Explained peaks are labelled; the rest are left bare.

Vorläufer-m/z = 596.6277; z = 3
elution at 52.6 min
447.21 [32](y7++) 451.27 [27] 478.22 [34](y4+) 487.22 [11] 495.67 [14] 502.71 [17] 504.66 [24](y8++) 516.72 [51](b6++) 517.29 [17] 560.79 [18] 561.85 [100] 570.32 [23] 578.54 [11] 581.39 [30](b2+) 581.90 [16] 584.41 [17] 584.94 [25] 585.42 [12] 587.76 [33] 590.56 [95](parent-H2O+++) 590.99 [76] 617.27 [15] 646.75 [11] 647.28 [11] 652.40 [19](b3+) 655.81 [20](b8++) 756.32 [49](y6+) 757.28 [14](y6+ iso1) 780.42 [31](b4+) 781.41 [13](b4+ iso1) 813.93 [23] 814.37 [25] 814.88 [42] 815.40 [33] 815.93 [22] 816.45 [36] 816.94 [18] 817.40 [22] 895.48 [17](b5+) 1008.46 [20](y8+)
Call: (tmtpro)-YIAQDHYDTAMR
Confidence: 99%
Modified residues: a TMTpro tag on the N-terminus | Formula: C72[13C]7H119N19[15N]2O24S | Explained intensity: 40% | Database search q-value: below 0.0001 | From protein: ATP synthase subunit beta (atpD, A0A291QFM2)

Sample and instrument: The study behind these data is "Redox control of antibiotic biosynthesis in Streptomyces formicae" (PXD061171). Taxonomy: Streptomyces formicae. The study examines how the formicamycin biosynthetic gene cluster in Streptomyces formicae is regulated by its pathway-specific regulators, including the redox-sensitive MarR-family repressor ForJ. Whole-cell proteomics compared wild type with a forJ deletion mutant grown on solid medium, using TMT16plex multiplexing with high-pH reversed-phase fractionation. Conditions of this sample: material: whole-cell biomass; medium: SFM agar; time: 5 days growth. Digestion enzyme: trypsin. Run on Orbitrap Eclipse, fragmented with CID. Expect fragment mass errors of up to 0.5 m/z.